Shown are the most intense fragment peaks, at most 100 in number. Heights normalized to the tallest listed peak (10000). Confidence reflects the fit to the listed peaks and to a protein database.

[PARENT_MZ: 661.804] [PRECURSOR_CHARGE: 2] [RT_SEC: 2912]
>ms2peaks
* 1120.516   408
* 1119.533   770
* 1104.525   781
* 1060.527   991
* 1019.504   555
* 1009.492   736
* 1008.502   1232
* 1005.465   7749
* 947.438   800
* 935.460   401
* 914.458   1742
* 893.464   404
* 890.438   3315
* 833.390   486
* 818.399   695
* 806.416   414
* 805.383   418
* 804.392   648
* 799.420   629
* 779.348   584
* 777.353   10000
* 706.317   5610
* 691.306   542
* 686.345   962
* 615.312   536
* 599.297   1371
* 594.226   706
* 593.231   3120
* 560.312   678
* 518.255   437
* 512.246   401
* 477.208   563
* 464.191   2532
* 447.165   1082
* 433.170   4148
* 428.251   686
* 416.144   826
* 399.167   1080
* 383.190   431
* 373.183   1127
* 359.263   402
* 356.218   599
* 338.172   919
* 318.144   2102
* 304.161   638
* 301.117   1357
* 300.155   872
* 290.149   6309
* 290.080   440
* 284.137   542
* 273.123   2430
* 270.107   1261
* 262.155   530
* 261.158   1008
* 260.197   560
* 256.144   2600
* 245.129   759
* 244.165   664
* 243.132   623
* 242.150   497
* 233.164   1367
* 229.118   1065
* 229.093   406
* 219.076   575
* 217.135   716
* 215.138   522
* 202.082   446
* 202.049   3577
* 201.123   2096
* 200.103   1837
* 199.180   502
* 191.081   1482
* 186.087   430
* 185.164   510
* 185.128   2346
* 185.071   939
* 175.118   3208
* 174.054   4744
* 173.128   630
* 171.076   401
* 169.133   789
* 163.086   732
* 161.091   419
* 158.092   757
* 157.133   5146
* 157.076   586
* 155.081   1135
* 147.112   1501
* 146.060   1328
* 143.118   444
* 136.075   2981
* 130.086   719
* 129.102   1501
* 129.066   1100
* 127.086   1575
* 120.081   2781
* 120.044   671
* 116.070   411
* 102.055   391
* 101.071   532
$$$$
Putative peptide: W(+31.99)VDIALEC(+57.02)ER
Certainty: 90%
Elemental formula: C56H87N15O20S
Monoisotopic mass: 1321.5973 Da
Bond coverage: 9 of 9
Observed mass: 1321.593 Da
Peak identities:
102.055,imm(E)
158.092,y1-NH3+
175.118,y1+
191.081,a1+
290.149,a2+
300.155,DIA internal
304.161,y2+
318.144,b2+
433.170,b3+
447.165,y3-NH3+
464.191,y3+
593.231,y4+
706.317,y5+
777.353,y6+
890.438,y7+
1005.465,y8+
1104.525,y9+

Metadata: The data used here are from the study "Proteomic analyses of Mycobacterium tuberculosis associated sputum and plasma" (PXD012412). The study's record names Mycobacterium tuberculosis and Homo sapiens. Sample conditions: extract: FASP tryptic digest. Proteins were subjected to digestion with trypsin. Fragmentation was carried out by HCD, with Q Exactive as the instrument.